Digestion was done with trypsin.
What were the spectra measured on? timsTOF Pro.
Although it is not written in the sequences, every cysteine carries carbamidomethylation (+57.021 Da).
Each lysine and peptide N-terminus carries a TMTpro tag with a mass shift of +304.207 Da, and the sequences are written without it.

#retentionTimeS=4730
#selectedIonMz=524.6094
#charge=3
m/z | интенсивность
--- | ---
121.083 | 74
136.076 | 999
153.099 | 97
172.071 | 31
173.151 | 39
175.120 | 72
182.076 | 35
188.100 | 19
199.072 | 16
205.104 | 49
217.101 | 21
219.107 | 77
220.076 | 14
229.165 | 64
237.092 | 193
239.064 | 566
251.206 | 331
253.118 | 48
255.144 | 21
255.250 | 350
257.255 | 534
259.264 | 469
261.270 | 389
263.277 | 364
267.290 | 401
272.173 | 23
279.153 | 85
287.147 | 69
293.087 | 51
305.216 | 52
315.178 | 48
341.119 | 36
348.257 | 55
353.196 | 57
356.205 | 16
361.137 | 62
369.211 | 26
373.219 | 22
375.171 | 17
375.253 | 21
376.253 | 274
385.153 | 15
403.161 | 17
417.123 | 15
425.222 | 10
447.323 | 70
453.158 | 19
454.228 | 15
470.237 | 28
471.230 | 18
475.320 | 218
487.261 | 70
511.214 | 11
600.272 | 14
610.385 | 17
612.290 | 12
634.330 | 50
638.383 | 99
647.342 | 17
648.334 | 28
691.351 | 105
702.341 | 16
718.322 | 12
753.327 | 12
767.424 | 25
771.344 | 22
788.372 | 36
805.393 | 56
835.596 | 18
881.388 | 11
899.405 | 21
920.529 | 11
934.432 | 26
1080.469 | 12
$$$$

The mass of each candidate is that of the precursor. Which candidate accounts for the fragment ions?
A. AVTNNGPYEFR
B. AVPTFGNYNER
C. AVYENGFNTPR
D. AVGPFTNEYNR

C, AVYENGFNTPR. Compare the matched b and y ions: 3 for A, 4 for B, 12 for C and 3 for D.

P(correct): 99%
Fragment ions: {"imm(Y)": 136.076, "y1": 175.120, "y2-NH3": 255.144, "y2": 272.173, "tag ion": 305.216, "a1": 348.257, "y3": 373.219, "b1": 376.253, "a2": 447.323, "y4-NH3": 470.237, "b2": 475.320, "y4": 487.261, "a3": 610.385, "y5": 634.330, "b3": 638.383, "y6": 691.351, "b4": 767.424, "y7-NH3": 788.372, "y7": 805.393, "y8": 934.432, "y9-NH3": 1080.469}